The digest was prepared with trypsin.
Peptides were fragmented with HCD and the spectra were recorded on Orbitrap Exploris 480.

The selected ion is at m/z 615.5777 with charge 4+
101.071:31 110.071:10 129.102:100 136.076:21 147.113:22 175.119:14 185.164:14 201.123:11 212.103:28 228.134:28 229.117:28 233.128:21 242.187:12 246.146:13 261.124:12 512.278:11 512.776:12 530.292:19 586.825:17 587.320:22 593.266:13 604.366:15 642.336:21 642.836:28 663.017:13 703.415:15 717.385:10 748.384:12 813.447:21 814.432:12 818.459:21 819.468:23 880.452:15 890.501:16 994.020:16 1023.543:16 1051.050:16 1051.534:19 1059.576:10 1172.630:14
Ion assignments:
| m/z | ion |
|---|---|
| 246.146 | y2 +QV |
| 229.117 | b2 +VE |
| 212.103 | b4++ +GH |
| 994.020 | b19++ |
| 663.017 | b19+++ |
| 1051.050 | b20++ +N |
| 228.134 | y2-H2O |
| 814.432 | b16-H2O++ |
| 201.123 | a2 |
| 101.071 | Imm-Q |
| 110.071 | Imm-H |
Putative peptide: VEGHVSSTKPLSHQGTLIDNIQV [60%]; else something else [40%]
Measured neutral mass: 2458.282 Da